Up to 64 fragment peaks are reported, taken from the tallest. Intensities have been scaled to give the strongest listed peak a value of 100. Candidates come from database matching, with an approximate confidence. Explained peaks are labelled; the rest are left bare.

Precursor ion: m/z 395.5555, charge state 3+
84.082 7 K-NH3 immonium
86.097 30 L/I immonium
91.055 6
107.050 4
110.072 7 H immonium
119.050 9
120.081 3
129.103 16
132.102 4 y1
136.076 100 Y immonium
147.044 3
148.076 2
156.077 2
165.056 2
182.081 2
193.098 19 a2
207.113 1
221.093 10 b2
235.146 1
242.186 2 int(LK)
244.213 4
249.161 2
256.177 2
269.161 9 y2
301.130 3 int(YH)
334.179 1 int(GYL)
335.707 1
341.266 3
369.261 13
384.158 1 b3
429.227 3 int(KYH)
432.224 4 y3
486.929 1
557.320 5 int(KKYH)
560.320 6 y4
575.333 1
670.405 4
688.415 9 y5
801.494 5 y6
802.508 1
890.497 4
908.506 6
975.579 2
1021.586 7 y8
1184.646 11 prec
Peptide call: YGYLKKYHI
Certainty: confident
Mods: none
Calculated mass: 1183.6390 Da
Cleavages seen: 8 of 8
Precursor neutral mass: 1183.645 Da
Order not fixed by the main ion series: none

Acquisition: Sample from Homo sapiens. Conditions of this sample: extract: MHC class I immunoprecipitated peptides. No protease was used to prepare these peptides. Mass spectrometer used: orbitrap.